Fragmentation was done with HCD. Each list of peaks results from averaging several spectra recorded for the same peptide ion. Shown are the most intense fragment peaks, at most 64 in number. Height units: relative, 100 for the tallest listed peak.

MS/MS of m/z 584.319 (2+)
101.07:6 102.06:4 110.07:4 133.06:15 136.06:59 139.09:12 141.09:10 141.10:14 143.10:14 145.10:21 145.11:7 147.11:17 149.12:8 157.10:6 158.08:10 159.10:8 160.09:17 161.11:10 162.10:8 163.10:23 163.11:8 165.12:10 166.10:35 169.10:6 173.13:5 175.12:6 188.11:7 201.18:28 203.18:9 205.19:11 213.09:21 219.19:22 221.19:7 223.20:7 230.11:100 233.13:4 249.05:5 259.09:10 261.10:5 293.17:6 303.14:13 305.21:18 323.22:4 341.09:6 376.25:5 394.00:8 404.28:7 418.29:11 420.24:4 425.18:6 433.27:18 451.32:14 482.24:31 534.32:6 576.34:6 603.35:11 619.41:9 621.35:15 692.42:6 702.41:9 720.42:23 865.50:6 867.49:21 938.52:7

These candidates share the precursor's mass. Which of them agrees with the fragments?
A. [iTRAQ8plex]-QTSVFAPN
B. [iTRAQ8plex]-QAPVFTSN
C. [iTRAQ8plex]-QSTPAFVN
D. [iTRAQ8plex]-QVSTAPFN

It is A, [iTRAQ8plex]-QTSVFAPN. Per candidate, the matched b and y ions number 8 for A, 2 for B, 3 for C and 3 for D.

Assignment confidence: 99%
Identified fragments: y1 +N (133.06), y2 +P (230.11), b1 +[iTRAQ8plex]-Q (433.27), b2 +T (534.32), b3 +S (621.35), b4 +V (720.42), b5 +F (867.49), b6 +A (938.52), y2-NH3 (213.09), b3-H2O (603.35), b4-H2O (702.41), a4 (692.42), imm(Q) (101.07), cleaved tag (305.21)